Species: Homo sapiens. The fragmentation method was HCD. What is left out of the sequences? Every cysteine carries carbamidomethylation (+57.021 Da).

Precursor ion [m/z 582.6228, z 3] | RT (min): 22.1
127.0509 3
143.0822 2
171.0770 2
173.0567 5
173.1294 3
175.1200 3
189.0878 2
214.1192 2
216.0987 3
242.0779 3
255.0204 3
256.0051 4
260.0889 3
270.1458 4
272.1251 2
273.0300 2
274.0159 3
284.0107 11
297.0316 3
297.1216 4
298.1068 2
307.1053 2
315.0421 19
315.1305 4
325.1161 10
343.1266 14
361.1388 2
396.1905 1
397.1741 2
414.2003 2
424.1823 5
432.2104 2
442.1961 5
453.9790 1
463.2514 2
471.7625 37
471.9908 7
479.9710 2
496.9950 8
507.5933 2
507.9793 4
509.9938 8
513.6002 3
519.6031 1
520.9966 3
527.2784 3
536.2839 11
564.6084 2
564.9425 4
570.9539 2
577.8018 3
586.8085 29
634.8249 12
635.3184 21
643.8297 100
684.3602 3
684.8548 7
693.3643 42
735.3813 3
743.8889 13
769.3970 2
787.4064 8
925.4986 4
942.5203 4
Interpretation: GDSTVNTEPATSSAPRR [very high]
Mods: none | Mass error: +7.2 ppm | Explained intensity: 72% | Bonds covered: 8 of 16 | Source protein: Sodium/hydrogen exchanger 6 (SLC9A6, Q92581) | Taxon: Homo sapiens | Order taken from the database: G1-D2, P9-R16
Ion assignments: 171.0770: int. ST-H2O, 173.0567: b2, 175.1200: y1, 189.0878: int. ST, 214.1192: int. VN, 216.0987: int. NT, 242.0779: b3-H2O, 260.0889: b3, 270.1458: int. PAT, 343.1266: b4-H2O, 361.1388: b4, 442.1961: b5-H2O, 463.2514: y9-NH3++, 471.7625: y9++, 527.2784: y10-H2O++, 536.2839: y10++, 577.8018: y11-H2O++, 586.8085: y11++, 634.8249: y12-H2O++, 635.3184: y12-NH3++, 643.8297: y12++, 684.3602: y13-H2O++, 684.8548: y13-NH3++, 693.3643: y13++, 735.3813: y14-NH3++, 743.8889: y14++, 787.4064: y15++, 925.4986: y9-NH3, 942.5203: y9